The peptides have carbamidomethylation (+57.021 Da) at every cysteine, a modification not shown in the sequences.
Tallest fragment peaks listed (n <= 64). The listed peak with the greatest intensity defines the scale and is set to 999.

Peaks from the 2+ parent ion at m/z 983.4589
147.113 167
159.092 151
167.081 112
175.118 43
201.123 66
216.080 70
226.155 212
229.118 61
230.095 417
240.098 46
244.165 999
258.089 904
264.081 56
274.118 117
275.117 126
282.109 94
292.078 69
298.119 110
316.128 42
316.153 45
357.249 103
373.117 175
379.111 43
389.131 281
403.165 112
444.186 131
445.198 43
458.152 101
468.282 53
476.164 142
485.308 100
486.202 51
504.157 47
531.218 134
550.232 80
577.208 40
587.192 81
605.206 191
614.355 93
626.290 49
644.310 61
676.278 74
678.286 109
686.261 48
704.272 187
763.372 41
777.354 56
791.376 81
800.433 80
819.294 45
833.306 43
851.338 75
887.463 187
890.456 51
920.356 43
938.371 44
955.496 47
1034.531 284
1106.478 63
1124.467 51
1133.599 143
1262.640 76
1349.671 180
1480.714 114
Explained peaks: 147.113 -> y1 | 159.092 -> imm W | 201.123 -> a2 | 226.155 -> y2-H2O | 229.118 -> b2 | 244.165 -> y2 | 316.153 -> int. SEV | 357.249 -> y3 | 373.117 -> int. DPC | 379.111 -> int. CMS | 389.131 -> int. PCM | 444.186 -> int. WEQ | 468.282 -> y4-NH3 | 476.164 -> int. PCMS | 485.308 -> y4 | 486.202 -> b4 | 504.157 -> int. DPCM | 531.218 -> int. SWEQ | 550.232 -> int. FSWE | 605.206 -> int. PCMSE | 614.355 -> y5 | 676.278 -> a6 | 686.261 -> b6-H2O | 704.272 -> b6 | 800.433 -> y6 | 887.463 -> y7 | 1034.531 -> y8 | 1133.599 -> y9 | 1262.640 -> y10 | 1349.671 -> y11 | 1480.714 -> y12
Proposed sequence: IDPCMSEVFSWEQIPK (99%)
Modifications: only the fixed ones; Calculated mass: 1964.9012 Da; Precursor error: +1.0 ppm; From protein: Crotonyl-CoA carboxylase/reductase (SAMN04488557_0099, A0A1I7MTN1); Residues: 382-397; Neutral mass: 1964.903 Da; Order taken from the database: I1-D2, P3-C4

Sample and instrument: Derived from Hyphomicrobium sp. MC8b. Differential label-free shotgun proteomics of the unsequenced dichloromethane-degrading bacterium Hyphomicrobium sp. MC8b grown with dichloromethane or methanol as sole carbon source (five biological replicates each in the study), searched against a pan-proteome database of 13 Hyphomicrobium genomes. The aim was to identify proteins needed for dichloromethane degradation, notably the DcmA dehalogenase. Conditions of this sample: strain: MC8b; material: cells; medium: mineral minimal medium; time: exponential phase; genome: PRJEB40967. Enzyme: trypsin. The mass spectrometer used for acquisition was Q Exactive HF.